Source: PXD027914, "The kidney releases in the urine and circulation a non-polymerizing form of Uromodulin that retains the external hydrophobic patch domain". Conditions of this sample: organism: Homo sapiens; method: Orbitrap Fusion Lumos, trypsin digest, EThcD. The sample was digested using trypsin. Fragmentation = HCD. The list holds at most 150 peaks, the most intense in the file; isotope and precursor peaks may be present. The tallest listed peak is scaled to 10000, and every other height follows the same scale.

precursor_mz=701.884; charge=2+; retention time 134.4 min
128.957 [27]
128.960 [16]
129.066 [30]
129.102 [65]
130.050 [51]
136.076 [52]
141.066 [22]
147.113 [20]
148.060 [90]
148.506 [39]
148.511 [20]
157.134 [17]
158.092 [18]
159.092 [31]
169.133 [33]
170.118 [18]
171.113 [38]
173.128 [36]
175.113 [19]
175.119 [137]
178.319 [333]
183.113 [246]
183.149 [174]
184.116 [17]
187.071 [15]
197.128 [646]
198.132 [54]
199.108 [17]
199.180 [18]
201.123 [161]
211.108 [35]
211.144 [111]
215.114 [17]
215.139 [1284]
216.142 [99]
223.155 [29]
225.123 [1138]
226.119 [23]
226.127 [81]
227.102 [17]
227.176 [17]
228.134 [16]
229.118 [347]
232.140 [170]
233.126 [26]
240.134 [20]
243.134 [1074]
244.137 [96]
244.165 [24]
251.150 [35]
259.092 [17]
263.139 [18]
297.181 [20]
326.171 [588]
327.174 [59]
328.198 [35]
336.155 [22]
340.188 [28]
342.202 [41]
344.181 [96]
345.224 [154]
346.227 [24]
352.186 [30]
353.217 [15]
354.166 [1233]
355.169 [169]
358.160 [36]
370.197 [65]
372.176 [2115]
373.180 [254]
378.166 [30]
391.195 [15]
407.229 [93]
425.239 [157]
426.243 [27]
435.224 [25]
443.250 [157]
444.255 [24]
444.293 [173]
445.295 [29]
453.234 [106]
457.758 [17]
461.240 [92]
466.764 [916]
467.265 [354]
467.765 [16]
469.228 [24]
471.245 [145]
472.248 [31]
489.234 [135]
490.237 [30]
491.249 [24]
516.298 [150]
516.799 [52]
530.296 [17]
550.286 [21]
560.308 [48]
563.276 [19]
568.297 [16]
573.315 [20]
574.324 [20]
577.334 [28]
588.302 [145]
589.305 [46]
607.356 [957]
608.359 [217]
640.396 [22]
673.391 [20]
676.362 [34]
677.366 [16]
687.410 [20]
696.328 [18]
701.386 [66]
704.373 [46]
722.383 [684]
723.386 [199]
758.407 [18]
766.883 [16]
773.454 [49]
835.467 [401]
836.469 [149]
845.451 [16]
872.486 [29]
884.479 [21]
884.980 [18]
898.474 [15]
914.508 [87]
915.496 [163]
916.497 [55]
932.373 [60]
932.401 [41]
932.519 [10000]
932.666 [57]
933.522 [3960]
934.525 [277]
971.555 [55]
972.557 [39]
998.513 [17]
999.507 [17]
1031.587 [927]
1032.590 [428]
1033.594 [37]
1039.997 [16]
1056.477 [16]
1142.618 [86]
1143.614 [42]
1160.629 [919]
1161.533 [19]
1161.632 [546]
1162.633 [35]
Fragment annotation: 175.119 [y1 +R] | 232.140 [y2 +G] | 345.224 [y3 +L] | 444.293 [y4 +V] | 607.356 [y5 +Y] | 722.383 [y6 +D] | 835.467 [y7 +L] | 932.519 [y8 +P] | 466.764 [y8(2+)] | 1031.587 [y9 +V] | 516.298 [y9(2+)] | 1160.629 [y10 +E] | 243.134 [b2 +EL] | 372.176 [b3 +E] | 471.245 [b4 +V] | 568.297 [b5 +P] | 158.092 [y1-NH3] | 215.114 [y2-NH3] | 328.198 [y3-NH3] | 704.373 [y6-H2O] | 914.508 [y8-H2O] | 915.496 [y8-NH3] | 457.758 [y8-H2O(2+)] | 1142.618 [y10-H2O] | 225.123 [b2-H2O] | 354.166 [b3-H2O] | 453.234 [b4-H2O] | 550.286 [b5-H2O] | 215.139 [a2] | 344.181 [a3] | 443.250 [a4] | 169.133 [int VP-CO] | 171.113 [int LG] | 183.149 [int PL-CO] | 197.128 [int VP] | 201.123 [int EV-CO] | 211.108 [int EV-H2O] | 211.144 [int PL] | 229.118 [int EV] | 263.139 [int YV] | 326.171 [int EVP] | 342.202 [int LEV] | 378.166 [int DYV] | 425.239 [int VPLD] | 489.234 [int PLDY] | 491.249 [int LDYV] | 588.302 [int PLDYV] | 701.386 [int PLDYVL] | 136.076 [immonium Y] | 198.132 [int VP M+1] | 216.142 [a2 M+1] | 226.127 [b2-H2O M+1] | 244.137 [b2 M+1] | 327.174 [int EVP M+1] | 346.227 [y3 M+1] | 355.169 [b3-H2O M+1] | 373.180 [b3 M+1] | 426.243 [int VPLD M+1] | 444.255 [a4 M+1] | 445.295 [y4 M+1] | 467.265 [y8(2+) M+1] | 467.765 [y8(2+) M+2] | 472.248 [b4 M+1] | 490.237 [int PLDY M+1] | 516.799 [y9(2+) M+1] | 589.305 [int PLDYV M+1] | 608.359 [y5 M+1] | 723.386 [y6 M+1] | 836.469 [y7 M+1] | 916.497 [y8-NH3 M+1] | 933.522 [y8 M+1] | 934.525 [y8 M+2] | 1032.590 [y9 M+1] | 1033.594 [y9 M+2] | 1143.614 [y10-H2O M+1] | 1161.632 [y10 M+1] | 1162.633 [y10 M+2]
Leading candidate: ELEVPLDYVLGR (99%)
Modifications: none; Formula: C64H103N15O20; Calculated monoisotopic mass: 1401.7504 Da; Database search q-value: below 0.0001; Neutral mass: 1401.753 Da; Residues the ladder does not order: E1-L2